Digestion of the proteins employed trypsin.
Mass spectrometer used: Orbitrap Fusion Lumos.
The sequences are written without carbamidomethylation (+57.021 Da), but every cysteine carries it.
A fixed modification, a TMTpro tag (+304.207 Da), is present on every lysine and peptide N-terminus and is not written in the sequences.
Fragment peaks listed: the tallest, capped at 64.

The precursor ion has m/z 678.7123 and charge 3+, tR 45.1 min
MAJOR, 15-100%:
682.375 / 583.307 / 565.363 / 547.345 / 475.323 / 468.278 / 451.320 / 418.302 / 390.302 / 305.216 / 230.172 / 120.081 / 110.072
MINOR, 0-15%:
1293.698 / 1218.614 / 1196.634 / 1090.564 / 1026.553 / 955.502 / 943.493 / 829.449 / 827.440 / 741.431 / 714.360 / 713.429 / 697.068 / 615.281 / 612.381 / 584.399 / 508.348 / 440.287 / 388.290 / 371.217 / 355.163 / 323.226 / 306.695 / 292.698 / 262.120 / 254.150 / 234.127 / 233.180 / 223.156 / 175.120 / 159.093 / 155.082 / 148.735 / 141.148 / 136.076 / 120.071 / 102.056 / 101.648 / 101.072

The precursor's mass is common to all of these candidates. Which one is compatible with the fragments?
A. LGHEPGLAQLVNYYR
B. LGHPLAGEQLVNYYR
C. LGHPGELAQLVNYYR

Answer A: LGHEPGLAQLVNYYR. For the b and y ions, the match counts are 14 for A, 9 for B and 10 for C.

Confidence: confident, 99%
Marked peaks:
- immonium Q, 101.07
- immonium E, 102.06
- immonium H, 110.07
- immonium Y, 136.08
- internal PG, 155.08
- y_1+, 175.12
- whole tag, 305.22
- b_3++, 306.70
- b_4++, 371.22
- a_1+, 390.30
- b_1+, 418.30
- b_2+, 475.32
- b_3+, 612.38
- y_4+, 615.28
- a_4+, 713.43
- y_5+, 714.36
- b_4+, 741.43
- y_6+, 827.44
- y_7+, 955.50
- y_8+, 1026.55
- y_10+, 1196.63
- y_11+, 1293.70